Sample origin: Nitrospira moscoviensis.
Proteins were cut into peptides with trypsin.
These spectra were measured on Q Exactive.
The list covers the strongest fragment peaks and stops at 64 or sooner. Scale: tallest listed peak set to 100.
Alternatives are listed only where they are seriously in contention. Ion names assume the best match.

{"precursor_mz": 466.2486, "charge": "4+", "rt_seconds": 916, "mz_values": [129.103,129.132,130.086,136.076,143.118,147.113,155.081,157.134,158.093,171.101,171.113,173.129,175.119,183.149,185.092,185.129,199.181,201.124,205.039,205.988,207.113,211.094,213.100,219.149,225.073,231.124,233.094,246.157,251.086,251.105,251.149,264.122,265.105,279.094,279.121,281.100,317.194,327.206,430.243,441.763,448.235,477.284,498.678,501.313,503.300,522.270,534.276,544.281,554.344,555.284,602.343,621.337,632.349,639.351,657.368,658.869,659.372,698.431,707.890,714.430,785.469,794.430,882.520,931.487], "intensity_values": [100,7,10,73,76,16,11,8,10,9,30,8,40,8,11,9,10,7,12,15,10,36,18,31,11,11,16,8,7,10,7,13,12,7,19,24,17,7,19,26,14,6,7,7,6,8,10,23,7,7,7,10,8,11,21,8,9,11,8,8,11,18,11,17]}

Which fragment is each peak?
143.118: a2, 136.076: immonium Y, 175.119: y1, 171.113: b2, 544.281: y5, 657.368: y6, 430.243: y4, 794.430: y7, 931.487: b9, 639.351: y6-H2O, 207.113: y4-NH3(2+), 158.093: y1-NH3, 659.372: y12(2+) M+1, 658.869: y12(2+)

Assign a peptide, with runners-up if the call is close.
GLYDPTGVKHHINPTGR (prob. 0.99)

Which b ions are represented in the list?
b2 and b9.

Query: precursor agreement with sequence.
The m/z should be 466.2471 in theory, so the error is +3.1 ppm.

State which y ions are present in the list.
y1, y4, y5, y6, y7 and y12.

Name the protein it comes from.
S-adenosylmethionine synthase (metK, A0A0K2G880), residues 211 to 227.